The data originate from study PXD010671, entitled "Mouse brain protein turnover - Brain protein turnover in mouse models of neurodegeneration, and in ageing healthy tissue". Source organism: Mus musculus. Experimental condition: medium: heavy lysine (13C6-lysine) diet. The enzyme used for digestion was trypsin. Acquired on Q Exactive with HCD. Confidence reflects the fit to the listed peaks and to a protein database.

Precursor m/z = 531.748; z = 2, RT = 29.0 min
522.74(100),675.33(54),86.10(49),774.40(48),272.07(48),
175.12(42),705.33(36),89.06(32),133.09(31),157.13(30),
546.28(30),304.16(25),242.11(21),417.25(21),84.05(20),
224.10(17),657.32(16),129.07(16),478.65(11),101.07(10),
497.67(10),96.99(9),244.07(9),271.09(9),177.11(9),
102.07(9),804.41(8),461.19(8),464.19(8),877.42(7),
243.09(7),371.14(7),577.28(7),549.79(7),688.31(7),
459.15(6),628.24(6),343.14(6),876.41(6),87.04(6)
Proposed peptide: QC[Carbamidomethyl]VEEIER
Chance of being right: 99%
Alternative assignments: none in contention
Modified residues: carbamidomethylation on C2; Chemical formula: C42H71N13O17S; Calculated monoisotopic mass: 1061.4812 Da; Share of listed intensity explained: 60%; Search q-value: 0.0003; Protein's organism: Mus musculus; Neutral mass: 1061.481 Da; Residues the ladder does not order: Q1-C2
Annotation:
84.05: imm. E-H2O
86.10: imm. L/I
101.07: a1+
175.12: y1+
271.09: b2-H2O+
272.07: b2-NH3+
304.16: y2+
371.14: b3-NH3+
417.25: y3+
522.74: p-H2O++
546.28: y4+
628.24: b5-H2O+
657.32: y5-H2O+
675.33: y5+
774.40: y6+
Probable second peptide in the scan: GTTVQLEC[Carbamidomethyl]R/2 at m/z 532.27, with y3+ 464.19, y4+ 577.28, y5+ 705.33, y6+ 804.41